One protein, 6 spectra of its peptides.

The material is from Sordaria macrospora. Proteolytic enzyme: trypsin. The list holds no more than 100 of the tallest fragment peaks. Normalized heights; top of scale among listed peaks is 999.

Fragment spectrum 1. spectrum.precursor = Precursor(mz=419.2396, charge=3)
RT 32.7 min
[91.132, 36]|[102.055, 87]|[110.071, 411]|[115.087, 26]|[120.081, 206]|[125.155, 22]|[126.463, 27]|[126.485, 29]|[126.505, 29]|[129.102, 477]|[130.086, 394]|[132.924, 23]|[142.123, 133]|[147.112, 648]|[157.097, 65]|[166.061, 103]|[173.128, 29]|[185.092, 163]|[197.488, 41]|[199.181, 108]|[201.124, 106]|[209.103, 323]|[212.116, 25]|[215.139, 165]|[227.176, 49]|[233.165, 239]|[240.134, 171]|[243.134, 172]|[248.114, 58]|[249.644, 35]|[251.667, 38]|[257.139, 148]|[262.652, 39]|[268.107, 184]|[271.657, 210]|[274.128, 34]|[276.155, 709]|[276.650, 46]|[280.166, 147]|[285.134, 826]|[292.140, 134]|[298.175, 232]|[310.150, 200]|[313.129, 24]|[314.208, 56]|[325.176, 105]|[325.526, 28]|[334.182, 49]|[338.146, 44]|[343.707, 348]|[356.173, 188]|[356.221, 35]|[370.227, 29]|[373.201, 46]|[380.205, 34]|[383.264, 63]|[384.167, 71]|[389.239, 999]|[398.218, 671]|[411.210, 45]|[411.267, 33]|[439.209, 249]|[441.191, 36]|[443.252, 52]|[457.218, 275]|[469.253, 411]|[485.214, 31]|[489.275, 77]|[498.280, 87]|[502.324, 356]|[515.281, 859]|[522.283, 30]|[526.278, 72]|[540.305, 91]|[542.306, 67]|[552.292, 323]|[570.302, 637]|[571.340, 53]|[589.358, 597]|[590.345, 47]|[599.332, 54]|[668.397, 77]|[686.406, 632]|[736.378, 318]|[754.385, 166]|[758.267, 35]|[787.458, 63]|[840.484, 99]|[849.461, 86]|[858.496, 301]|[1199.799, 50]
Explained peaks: 147.11: y1 +K, 276.16: y2 +E, 389.24: y3 +I, 502.32: y4 +I, 251.67: y4^2, 589.36: y5 +S, 686.41: y6 +P, 343.71: y6^2, 787.46: y7 +T, 858.50: y8 +A, 498.28: y9^2 +H, 398.22: b3 +IFH, 469.25: b4 +A, 570.30: b5 +T, 334.18: b6^2 +P, 754.39: b7 +S, 129.10: y1-H2O, 130.09: y1-NH3, 571.34: y5-H2O, 668.40: y6-H2O, 840.48: y8-H2O, 489.28: y9-H2O^2, 380.21: b3-H2O, 552.29: b5-H2O, 276.65: b5-H2O^2, 325.18: b6-H2O^2, 736.38: b7-H2O, 849.46: b8-H2O, 233.17: a2, 370.23: a3, 542.31: a5, 157.10: int PS-CO, 173.13: int SI-CO, 185.09: int PS, 199.18: int II-CO, 201.12: int SI, 209.10: int HA, 215.14: int IE-CO, 227.18: int II, 243.13: int IE, 257.14: int FH-CO, 280.17: int PSI-H2O, 285.13: int FH, 292.14: int HAT-H2O, 298.18: int PSI, 310.15: int HAT, 314.21: int SII, 356.17: int FHA, 443.25: int SIIE, 457.22: int FHAT, 540.31: int PSIIE, 102.06: Imm-E, 110.07: Imm-H, 120.08: Imm-F
Peptide: IFHATPSIIEK
ID confidence: secure, 99%

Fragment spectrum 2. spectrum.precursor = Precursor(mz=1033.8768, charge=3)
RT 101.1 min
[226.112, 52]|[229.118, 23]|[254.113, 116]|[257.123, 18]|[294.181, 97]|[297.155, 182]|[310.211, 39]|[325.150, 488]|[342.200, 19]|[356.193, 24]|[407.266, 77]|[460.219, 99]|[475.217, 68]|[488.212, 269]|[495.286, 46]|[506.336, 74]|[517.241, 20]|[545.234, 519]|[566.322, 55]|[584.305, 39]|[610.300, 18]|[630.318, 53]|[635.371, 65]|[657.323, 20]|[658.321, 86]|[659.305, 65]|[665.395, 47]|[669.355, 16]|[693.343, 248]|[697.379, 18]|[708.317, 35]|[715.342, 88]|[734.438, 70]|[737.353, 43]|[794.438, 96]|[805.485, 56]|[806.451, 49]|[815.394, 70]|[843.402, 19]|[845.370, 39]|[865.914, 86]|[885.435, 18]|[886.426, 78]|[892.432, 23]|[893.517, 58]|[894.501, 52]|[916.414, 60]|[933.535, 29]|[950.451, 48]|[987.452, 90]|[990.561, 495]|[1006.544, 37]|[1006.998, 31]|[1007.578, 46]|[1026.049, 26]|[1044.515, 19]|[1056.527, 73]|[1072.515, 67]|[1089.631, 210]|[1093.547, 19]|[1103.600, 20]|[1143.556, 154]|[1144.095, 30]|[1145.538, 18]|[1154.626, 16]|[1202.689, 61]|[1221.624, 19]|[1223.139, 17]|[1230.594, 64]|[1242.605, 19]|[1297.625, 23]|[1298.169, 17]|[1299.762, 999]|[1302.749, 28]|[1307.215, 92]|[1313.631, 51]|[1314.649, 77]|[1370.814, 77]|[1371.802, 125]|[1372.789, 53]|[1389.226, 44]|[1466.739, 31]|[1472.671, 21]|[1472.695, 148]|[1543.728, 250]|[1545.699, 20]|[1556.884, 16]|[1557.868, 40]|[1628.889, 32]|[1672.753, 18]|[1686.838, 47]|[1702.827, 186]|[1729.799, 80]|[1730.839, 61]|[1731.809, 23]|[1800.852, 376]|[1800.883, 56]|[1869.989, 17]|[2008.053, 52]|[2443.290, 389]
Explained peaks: 294.18: y2 +FK, 407.27: y3 +L, 506.34: y4 +V, 635.37: y5 +E, 734.44: y6 +V, 805.49: y7 +A, 933.54: y8 +Q, 990.56: y9 +G, 1089.63: y10 +V, 1299.76: y12 +PL, 1370.81: y13 +A, 1556.88: y14 +W, 1869.99: y18, 254.11: b3 +[-17.0265]-QAA, 325.15: b4 +A, 488.21: b5 +Y, 545.23: b6 +G, 658.32: b7 +I, 715.34: b8 +G, 885.44: b10 +VA, 1093.55: b12 +AH, 1230.59: b13 +H, 1472.70: b16 +GGQ, 1543.73: b17 +A, 1729.80: b18 +W, 1800.85: b19 +A, 1297.63: b27^2, 892.43: b19-NH3^2, 297.16: a4, 460.22: a5, 517.24: a6, 630.32: a7, 229.12: int VE, 257.12: int GQA, 310.21: int PLV, 342.20: int EVL, 356.19: int VGQA
Peptide: [-17.0265]-QAAAYGIGVAAHHGGQAWAPLVGQAVEVLFK
ID confidence: secure, 99%

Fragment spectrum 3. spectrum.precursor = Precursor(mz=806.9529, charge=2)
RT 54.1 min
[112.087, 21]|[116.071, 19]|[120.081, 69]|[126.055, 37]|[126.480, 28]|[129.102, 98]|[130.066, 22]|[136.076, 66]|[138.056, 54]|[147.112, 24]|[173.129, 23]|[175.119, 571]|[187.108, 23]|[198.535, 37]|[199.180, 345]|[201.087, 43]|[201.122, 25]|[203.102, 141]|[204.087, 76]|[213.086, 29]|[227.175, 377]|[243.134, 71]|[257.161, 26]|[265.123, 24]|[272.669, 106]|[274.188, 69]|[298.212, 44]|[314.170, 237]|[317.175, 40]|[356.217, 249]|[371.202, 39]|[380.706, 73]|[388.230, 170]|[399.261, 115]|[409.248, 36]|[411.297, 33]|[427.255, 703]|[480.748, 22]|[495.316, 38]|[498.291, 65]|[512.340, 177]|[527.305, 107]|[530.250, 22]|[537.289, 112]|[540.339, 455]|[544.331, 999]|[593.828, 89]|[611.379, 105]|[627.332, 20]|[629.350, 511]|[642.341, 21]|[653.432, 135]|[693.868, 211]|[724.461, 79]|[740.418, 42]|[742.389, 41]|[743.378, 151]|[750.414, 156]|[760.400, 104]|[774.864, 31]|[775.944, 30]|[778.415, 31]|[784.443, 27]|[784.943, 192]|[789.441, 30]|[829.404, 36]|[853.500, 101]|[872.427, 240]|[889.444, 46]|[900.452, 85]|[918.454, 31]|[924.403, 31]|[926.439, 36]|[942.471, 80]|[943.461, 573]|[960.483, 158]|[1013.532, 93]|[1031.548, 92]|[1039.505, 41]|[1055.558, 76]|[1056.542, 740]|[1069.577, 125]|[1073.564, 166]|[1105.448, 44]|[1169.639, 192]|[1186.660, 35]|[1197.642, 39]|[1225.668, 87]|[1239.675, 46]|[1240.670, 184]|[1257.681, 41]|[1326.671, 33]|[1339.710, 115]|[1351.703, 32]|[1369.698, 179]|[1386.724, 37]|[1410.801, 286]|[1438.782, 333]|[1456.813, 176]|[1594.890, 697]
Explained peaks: 175.12: y1 +R, 274.19: y2 +V, 388.23: y3 +N, 544.33: y4 +R, 760.40: y6 +TD, 889.44: y7 +E, 960.48: y8 +A, 480.75: y8^2, 1073.56: y9 +L, 537.29: y9^2, 1186.66: y10 +I, 593.83: y10^2, 1257.68: y11 +A, 629.35: y11^2, 1386.72: y12 +E, 693.87: y12^2, 750.41: y13^2 +L, 227.18: b2 +IL, 356.22: b3 +E, 427.26: b4 +A, 540.34: b5 +I, 653.43: b6 +L, 724.46: b7 +A, 853.50: b8 +E, 1069.58: b10 +TD, 1225.67: b11 +R, 1339.71: b12 +N, 1438.78: b13 +V, 257.16: y2-NH3, 371.20: y3-NH3, 527.31: y4-NH3, 642.34: y5-NH3, 742.39: y6-H2O, 743.38: y6-NH3, 872.43: y7-NH3, 942.47: y8-H2O, 943.46: y8-NH3, 1055.56: y9-H2O, 1056.54: y9-NH3, 1169.64: y10-NH3, 1239.68: y11-H2O, 1240.67: y11-NH3, 1369.70: y12-NH3, 409.25: b4-H2O, 199.18: a2, 399.26: a4, 512.34: a5, 1410.80: a13, 201.09: int EA, 243.13: int LE, 298.21: int AIL, 314.17: int LEA, 112.09: Imm-R-NH3
Peptide: ILEAILAETDRNVR
ID confidence: secure, 99%

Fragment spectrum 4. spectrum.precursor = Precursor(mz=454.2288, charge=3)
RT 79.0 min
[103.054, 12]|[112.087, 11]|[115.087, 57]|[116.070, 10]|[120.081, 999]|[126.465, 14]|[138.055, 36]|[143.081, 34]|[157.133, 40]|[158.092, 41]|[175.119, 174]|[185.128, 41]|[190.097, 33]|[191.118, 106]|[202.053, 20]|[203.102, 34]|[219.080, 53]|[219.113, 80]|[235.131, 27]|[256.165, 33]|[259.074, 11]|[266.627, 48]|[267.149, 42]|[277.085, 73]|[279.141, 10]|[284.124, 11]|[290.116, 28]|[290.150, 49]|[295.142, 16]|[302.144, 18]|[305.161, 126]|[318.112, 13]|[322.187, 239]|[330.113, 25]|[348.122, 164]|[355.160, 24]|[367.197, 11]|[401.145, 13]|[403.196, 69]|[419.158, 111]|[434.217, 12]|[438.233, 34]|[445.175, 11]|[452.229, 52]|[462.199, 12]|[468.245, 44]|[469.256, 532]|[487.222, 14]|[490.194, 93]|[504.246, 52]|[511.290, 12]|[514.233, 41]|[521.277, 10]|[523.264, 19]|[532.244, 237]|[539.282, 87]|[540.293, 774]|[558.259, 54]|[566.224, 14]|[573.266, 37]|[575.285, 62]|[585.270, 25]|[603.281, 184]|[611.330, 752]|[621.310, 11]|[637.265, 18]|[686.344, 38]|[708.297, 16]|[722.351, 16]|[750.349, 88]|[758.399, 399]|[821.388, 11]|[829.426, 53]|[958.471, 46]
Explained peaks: 175.12: y1 +R, 322.19: y2 +F, 469.26: y3 +F, 235.13: y3^2, 540.29: y4 +A, 611.33: y5 +A, 758.40: y6 +F, 958.47: y8 +EA, 185.13: b2 +LA, 256.17: b3 +A, 532.24: b5 +M[+15.9949]E, 603.28: b6 +A, 750.35: b7 +F, 821.39: b8 +A, 158.09: y1-NH3, 305.16: y2-NH3, 452.23: y3-NH3, 523.26: y4-NH3, 468.25: b5-CH4SO, 514.23: b5-H2O, 539.28: b6-CH4SO, 585.27: b6-H2O, 157.13: a2, 504.25: a5, 575.29: a6, 722.35: a7, 115.09: int AA-CO, 143.08: int AA, 191.12: int AF-CO, 219.08: int AM[+15.9949], 219.11: int AF, 259.07: int M[+15.9949]E-H2O, 267.15: int FF-CO, 277.09: int M[+15.9949]E, 290.12: int AAM[+15.9949], 290.15: int AFA, 295.14: int FF, 330.11: int AM[+15.9949]E-H2O, 348.12: int AM[+15.9949]E, 419.16: int AAM[+15.9949]E, 112.09: Imm-R-NH3, 120.08: Imm-F
Peptide: LAAM[+15.9949]EAFAAFFR
ID confidence: secure, 99%

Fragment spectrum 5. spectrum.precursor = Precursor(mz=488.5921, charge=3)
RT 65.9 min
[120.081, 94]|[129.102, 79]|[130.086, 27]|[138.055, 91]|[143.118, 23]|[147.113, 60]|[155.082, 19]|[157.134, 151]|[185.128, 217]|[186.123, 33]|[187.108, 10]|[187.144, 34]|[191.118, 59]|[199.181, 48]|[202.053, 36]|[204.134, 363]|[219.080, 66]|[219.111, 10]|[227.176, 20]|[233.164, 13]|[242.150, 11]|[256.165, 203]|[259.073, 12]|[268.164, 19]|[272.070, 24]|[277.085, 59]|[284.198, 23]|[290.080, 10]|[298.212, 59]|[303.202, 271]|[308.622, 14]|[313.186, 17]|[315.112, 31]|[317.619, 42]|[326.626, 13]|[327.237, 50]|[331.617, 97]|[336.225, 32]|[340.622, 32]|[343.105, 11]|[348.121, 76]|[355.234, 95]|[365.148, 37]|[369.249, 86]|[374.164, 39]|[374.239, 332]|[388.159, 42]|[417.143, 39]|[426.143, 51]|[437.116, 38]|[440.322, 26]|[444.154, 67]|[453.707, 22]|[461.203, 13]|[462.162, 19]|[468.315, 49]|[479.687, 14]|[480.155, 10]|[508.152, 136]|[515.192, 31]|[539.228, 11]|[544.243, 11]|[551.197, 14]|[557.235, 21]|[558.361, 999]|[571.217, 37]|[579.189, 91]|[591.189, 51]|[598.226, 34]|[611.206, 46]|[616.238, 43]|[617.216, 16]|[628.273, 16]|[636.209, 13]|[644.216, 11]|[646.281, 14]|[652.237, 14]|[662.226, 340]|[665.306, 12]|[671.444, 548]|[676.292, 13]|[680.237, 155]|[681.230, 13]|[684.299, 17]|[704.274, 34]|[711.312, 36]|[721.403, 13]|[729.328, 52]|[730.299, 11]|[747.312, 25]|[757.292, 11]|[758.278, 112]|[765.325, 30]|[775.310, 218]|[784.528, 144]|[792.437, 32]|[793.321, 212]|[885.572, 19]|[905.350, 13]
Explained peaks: 147.11: y1 +K, 204.13: y2 +G, 303.20: y3 +V, 374.24: y4 +A, 558.36: y6 +AL, 671.44: y7 +I, 336.23: y7^2, 784.53: y8 +L, 885.57: y9 +T, 219.08: b2 +AM[+15.9949], 348.12: b3 +E, 508.15: b4 +C[+57.0215], 579.19: b5 +A, 680.24: b6 +T, 793.32: b7 +L, 129.10: y1-H2O, 130.09: y1-NH3, 186.12: y2-H2O, 187.11: y2-NH3, 155.08: b2-CH4SO, 444.15: b4-CH4SO, 515.19: b5-CH4SO, 616.24: b6-CH4SO, 662.23: b6-H2O, 729.33: b7-CH4SO, 775.31: b7-H2O, 480.16: a4, 551.20: a5, 652.24: a6, 765.33: a7, 199.18: int LI-CO, 227.18: int LI, 259.07: int M[+15.9949]E-H2O, 272.07: int EC[+57.0215]-H2O, 277.09: int M[+15.9949]E, 284.20: int LAV, 290.08: int EC[+57.0215], 298.21: int LIA, 355.23: int ALAV, 437.12: int M[+15.9949]EC[+57.0215], 462.16: int EC[+57.0215]AT
Peptide: AM[+15.9949]EC[+57.0215]ATLIALAVGK
ID confidence: secure, 99%
Probable co-eluting peptide: ALALFQWK, 2+, precursor 488.78. Ions: 185.13: b2, 256.17: b3, 369.25: b4, 721.40: y5, 792.44: y6

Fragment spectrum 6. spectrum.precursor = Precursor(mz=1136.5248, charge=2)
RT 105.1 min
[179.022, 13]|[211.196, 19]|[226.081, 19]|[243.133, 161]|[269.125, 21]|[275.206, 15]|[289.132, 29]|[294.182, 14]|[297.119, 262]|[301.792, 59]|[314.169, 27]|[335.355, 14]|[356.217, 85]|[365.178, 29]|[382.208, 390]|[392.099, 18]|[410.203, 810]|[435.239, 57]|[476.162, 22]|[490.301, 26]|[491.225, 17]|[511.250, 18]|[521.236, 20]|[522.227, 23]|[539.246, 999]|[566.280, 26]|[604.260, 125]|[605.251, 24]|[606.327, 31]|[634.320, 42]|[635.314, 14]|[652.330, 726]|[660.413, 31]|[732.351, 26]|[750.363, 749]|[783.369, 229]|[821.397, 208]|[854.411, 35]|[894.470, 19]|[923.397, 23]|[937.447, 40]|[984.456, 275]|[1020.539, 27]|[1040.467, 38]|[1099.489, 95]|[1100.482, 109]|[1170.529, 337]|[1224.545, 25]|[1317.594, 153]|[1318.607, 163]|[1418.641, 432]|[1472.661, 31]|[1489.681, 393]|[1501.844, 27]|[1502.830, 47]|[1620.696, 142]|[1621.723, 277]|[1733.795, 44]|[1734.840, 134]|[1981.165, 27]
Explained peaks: 275.21: y2 +KK, 435.24: y3 +C[+57.0215], 566.28: y4 +M, 750.36: y6 +PS, 821.40: y7 +A, 984.46: y8 +Y, 1099.49: y9 +D, 1170.53: y10 +A, 1317.59: y11 +F, 1418.64: y12 +T, 1489.68: y13 +A, 1733.80: y15 +LM, 226.08: b2 +[-17.0265]-QN, 297.12: b3 +A, 410.20: b4 +L, 539.25: b5 +E, 652.33: b6 +L, 783.37: b7 +M, 854.41: b8 +A, 732.35: y6-H2O, 1472.66: y13-NH3, 521.24: b5-H2O, 634.32: b6-H2O, 937.45: b9-H2O, 269.13: a3, 382.21: a4, 511.25: a5, 243.13: int LE, 289.13: int C[+57.0215]K, 314.17: int ALE, 356.22: int LEL, 476.16: int PSMC[+57.0215], 604.26: int PSMC[+57.0215]K, 1318.61: y11 iso1
Peptide: [-17.0265]-QNALELMATFADYAPSMC[+57.0215]KK
ID confidence: secure, 99%

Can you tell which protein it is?
Importin N-terminal domain-containing protein (SMACR_03526, A0A8S9A677).

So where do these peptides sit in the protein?
ILEAILAETDRNVR (106-119), IFHATPSIIEK (165-175), LAAMEAFAAFFR (198-209), QNALELMATFADYAPSMCKK (286-305), AMECATLIALAVGK (561-574), QAAAYGIGVAAHHGGQAWAPLVGQAVEVLFK (927-957).

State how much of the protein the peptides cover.
9% of the protein: 102 of 1096 residues.